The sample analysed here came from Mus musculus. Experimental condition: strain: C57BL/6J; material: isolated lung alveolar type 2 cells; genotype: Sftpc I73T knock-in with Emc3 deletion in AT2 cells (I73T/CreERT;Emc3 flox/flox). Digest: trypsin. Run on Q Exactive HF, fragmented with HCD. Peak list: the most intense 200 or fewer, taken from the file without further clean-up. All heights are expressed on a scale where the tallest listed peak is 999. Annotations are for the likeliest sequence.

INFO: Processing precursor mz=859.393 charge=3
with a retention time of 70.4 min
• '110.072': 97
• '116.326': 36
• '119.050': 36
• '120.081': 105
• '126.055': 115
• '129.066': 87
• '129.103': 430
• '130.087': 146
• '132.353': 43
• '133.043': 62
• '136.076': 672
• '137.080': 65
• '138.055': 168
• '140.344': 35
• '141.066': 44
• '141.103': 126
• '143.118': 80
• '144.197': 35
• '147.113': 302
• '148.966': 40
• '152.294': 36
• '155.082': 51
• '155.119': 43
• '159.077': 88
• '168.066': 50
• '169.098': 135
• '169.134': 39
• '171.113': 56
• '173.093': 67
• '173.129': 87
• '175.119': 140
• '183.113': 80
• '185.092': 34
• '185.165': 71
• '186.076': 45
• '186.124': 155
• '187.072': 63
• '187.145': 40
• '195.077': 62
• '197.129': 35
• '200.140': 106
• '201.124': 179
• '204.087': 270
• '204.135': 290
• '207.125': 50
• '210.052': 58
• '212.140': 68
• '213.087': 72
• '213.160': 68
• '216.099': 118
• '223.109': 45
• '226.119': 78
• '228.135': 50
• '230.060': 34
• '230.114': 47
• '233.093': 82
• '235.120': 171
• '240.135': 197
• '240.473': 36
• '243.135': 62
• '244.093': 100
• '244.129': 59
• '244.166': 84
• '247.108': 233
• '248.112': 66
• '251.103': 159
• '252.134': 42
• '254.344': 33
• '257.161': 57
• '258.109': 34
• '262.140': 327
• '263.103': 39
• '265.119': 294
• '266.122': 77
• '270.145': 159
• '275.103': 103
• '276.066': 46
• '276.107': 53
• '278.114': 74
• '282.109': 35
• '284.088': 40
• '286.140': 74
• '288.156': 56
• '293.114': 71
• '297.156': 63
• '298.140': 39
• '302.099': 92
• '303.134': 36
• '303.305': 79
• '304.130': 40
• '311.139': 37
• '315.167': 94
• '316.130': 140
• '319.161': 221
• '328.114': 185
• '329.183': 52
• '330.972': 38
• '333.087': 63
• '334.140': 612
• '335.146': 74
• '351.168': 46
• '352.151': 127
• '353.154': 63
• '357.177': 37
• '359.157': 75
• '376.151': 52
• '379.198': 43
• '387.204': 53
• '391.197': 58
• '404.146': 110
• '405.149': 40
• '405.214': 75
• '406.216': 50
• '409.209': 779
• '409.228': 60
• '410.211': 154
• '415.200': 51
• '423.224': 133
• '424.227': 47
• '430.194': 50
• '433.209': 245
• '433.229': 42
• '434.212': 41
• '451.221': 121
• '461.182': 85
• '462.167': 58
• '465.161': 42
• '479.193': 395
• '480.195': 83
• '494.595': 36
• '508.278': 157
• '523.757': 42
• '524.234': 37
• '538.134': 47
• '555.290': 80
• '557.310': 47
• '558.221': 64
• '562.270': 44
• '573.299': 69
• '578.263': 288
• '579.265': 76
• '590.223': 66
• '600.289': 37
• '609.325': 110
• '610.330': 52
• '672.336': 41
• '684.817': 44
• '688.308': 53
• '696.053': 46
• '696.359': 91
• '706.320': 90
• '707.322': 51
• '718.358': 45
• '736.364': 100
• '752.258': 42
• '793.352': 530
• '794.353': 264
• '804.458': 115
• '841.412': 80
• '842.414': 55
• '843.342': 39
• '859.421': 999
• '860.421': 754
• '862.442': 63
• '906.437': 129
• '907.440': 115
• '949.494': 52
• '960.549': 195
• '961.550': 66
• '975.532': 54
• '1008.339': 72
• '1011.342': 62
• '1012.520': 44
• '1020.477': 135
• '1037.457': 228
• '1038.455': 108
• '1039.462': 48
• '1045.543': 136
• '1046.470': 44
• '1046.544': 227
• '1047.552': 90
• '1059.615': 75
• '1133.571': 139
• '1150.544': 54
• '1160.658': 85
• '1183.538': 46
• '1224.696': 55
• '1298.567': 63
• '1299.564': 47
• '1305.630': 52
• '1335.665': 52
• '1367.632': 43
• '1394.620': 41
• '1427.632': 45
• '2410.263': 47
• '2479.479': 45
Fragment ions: 147.113: y1, 204.135: y2, 319.161: y3, 479.193: y4, 578.263: y5, 706.320: y6, 793.352: y7, 906.437: y8, 1020.477: y9, 1183.538: y10, 1298.567: y11, 129.066: b1, 257.161: b2, 573.299: b6, 736.364: b7, 1037.457: b10, 1150.544: b11, 129.103: y1-H2O, 130.087: y1-NH3, 186.124: y2-H2O, 461.182: y4-H2O, 462.167: y4-NH3, 688.308: y6-H2O, 240.135: b2-NH3, 120.081: b2-H2O++, 555.290: b6-H2O, 718.358: b7-H2O, 216.099: internal TGG, 244.093: internal GAD, 284.088: internal GED-H2O, 286.140: internal DLG, 297.156: internal NLS-H2O, 302.099: internal GED, 315.167: internal NLS, 329.183: internal LSQ, 333.087: internal C[+57.0215]DG, 357.177: internal DLGA, 391.197: internal YNL, 465.161: internal YGED, 133.043: imm(C(cam)), 136.076: imm(Y), 137.080: imm(Y) iso1, 480.195: y4 iso1, 579.265: y5 iso1, 707.322: y6 iso1, 794.353: y7 iso1, 907.440: y8 iso1, 1038.455: b10 iso1, 1039.462: b10 iso2, 1299.564: y11 iso1
Match: [+57.0215]-AKTGGTYGEDLGADYNLSQVC[+57.0215]DGK - 60%; or AK[+57.0215]TGGTYGEDLGADYNLSQVC[+57.0215]DGK - 25%
From protein: Fatty acid synthase (Fasn, P19096); Protein positions: 2441-2464; Taxon: Mus musculus